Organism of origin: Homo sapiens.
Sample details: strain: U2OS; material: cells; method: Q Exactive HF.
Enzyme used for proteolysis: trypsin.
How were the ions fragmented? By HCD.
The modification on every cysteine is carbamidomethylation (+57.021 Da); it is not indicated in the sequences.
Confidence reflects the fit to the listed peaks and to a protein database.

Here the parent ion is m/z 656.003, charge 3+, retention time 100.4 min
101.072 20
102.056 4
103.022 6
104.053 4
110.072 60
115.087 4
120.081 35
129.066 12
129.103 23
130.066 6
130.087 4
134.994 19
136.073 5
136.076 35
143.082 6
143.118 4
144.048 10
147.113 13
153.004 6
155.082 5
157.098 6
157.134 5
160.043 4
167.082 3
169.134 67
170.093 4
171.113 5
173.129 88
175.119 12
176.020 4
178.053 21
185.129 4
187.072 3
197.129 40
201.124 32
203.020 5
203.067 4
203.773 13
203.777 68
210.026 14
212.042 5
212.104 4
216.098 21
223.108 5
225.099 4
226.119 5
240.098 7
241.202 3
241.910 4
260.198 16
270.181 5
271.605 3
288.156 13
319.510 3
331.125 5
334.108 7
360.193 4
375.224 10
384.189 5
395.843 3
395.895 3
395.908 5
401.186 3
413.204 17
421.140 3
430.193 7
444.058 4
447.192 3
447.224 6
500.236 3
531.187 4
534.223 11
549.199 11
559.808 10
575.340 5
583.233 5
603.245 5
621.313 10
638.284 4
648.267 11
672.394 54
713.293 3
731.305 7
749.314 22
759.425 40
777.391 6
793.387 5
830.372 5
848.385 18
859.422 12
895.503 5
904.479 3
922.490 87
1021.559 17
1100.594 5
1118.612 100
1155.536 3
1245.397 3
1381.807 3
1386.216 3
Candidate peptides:
1) SLSMDSQVPVYSPSIDLK	0.99
Modified residues: none; Chemical formula: C86H140N20O30S; Matched intensity: 62%; Bonds covered: 13 of 17; Protein: Zinc finger and BTB domain-containing protein 21 (ZBTB21, Q9ULJ3); Location: 343-360; Protein's organism: Homo sapiens; Residues the ladder does not order: S1-L2, M4-D5, S6-Q7, S14-I15
Marked peaks:
101.07,immonium Q
104.05,immonium M
129.10,y1-H2O
130.09,y1-NH3
136.08,immonium Y
147.11,y1
169.13,int VP-CO
173.13,a2
197.13,int VP
201.12,b2
203.07,int DS
216.10,int SQ
260.20,y2
288.16,b3
331.13,int DSQ
334.11,int SMD
360.19,int PVY
375.22,y3
401.19,b4-H2O
413.20,int PSID
421.14,int SMDS
430.19,int DSQV
447.19,int LSMD
447.22,int PVYS
534.22,b5
559.81,y10^2
575.34,y5
603.25,b6-H2O
672.39,y6
731.31,b7-H2O
749.31,b7
759.43,y7
830.37,b8-H2O
848.39,b8
904.48,y8-H2O
922.49,y8
1021.56,y9
1100.59,y10-H2O
1118.61,y10